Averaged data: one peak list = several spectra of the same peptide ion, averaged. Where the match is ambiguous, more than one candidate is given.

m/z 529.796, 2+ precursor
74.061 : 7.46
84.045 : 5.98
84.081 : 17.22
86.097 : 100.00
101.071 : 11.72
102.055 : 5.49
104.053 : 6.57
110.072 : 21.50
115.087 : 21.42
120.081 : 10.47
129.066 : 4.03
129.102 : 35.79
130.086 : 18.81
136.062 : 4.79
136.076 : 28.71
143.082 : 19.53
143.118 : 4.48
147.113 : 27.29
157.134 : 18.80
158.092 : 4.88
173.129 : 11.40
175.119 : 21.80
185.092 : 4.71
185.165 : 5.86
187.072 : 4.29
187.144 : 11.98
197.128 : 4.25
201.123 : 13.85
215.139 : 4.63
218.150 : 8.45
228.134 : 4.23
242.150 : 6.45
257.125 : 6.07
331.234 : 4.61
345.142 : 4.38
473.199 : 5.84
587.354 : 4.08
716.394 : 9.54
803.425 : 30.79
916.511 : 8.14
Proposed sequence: AALSEQQLAK (confidence 0.99)
Matched intensity: 66%
Bond coverage: 7 of 9
Source protein: ATP synthase subunit delta (atpH, P0ABA4)
Taxon: Escherichia coli
Residues whose order the peaks leave open: none
Peak assignments: immonium E-H2O 84.045, immonium K-NH3 84.081, immonium L/I 86.097, immonium Q 101.071, immonium E 102.055, a2 115.087, y1-H2O 129.102, y1-NH3 130.086, b2 143.082, y1 147.113, y2-NH3 201.123, y2 218.150, internal QL 242.150, internal QQ 257.125, y3 331.234, internal SEQ 345.142, internal SEQQ 473.199, y5 587.354, y6 716.394, y7 803.425, y8 916.511

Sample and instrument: Source species: Escherichia coli. Fragmentation mode: HCD.